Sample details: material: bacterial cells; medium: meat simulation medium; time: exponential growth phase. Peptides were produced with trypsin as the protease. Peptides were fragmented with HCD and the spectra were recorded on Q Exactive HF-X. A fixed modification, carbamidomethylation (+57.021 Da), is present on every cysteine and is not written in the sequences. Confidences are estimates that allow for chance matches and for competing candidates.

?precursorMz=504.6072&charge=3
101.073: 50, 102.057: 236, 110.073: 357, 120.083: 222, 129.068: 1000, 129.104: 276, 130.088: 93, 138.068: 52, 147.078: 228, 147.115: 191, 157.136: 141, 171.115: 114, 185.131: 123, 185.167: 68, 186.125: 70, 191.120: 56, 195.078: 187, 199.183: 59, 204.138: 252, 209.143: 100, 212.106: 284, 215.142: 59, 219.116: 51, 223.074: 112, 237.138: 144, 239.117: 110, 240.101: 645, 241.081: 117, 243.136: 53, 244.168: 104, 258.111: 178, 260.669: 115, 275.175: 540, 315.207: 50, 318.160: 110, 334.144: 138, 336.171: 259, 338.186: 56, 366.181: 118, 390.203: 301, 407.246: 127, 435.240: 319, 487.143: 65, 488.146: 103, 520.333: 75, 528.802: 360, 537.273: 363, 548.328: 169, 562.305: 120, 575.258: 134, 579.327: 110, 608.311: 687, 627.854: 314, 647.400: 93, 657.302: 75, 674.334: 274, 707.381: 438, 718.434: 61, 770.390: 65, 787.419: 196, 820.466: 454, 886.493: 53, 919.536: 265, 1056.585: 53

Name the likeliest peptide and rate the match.
EQPTHVLVAFDAGK (firm)

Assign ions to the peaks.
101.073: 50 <immonium Q>, 102.057: 236 <a1+>, 110.073: 357 <immonium H>, 120.083: 222 <immonium F>, 129.068: 1000 <int. AG>, 129.104: 276 <y1-H2O+>, 130.088: 93 <y1-NH3+>, 138.068: 52 <?>, 147.078: 228 <?>, 147.115: 191 <y1+>, 157.136: 141 <?>, 171.115: 114 <int. VA>, 185.131: 123 <?>, 185.167: 68 <?>, 186.125: 70 <y2-H2O+>, 191.120: 56 <int. AF-CO>, 195.078: 187 <?>, 199.183: 59 <?>, 204.138: 252 <y2+>, 209.143: 100 <int. HV-CO>, 212.106: 284 <?>, 215.142: 59 <?>, 219.116: 51 <int. AF>, 223.074: 112 <?>, 237.138: 144 <int. HV>, 239.117: 110 <int. TH>, 240.101: 645 <b2-H2O+>, 241.081: 117 <?>, 243.136: 53 <?>, 244.168: 104 <?>, 258.111: 178 <b2+>, 260.669: 115 <?>, 275.175: 540 <y3+>, 315.207: 50 <?>, 318.160: 110 <int. PTH-H2O>, 334.144: 138 <int. AFD>, 336.171: 259 <int. PTH>, 338.186: 56 <int. THV>, 366.181: 118 <?>, 390.203: 301 <y4+>, 407.246: 127 <?>, 435.240: 319 <int. PTHV>, 487.143: 65 <?>, 488.146: 103 <?>, 520.333: 75 <?>, 528.802: 360 <y10++>, 537.273: 363 <y5+>, 548.328: 169 <int. PTHVL>, 562.305: 120 <?>, 575.258: 134 <b5-H2O+>, 579.327: 110 <y11++>, 608.311: 687 <y6+>, 627.854: 314 <y12++>, 647.400: 93 <?>, 657.302: 75 <?>, 674.334: 274 <b6-H2O+>, 707.381: 438 <y7+>, 718.434: 61 <?>, 770.390: 65 <?>, 787.419: 196 <b7-H2O+>, 820.466: 454 <y8+>, 886.493: 53 <b8-H2O+>, 919.536: 265 <y9+>, 1056.585: 53 <?>

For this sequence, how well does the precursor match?
The deviation from the calculated m/z of 504.5999 is +14.4 ppm.

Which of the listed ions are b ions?
b2.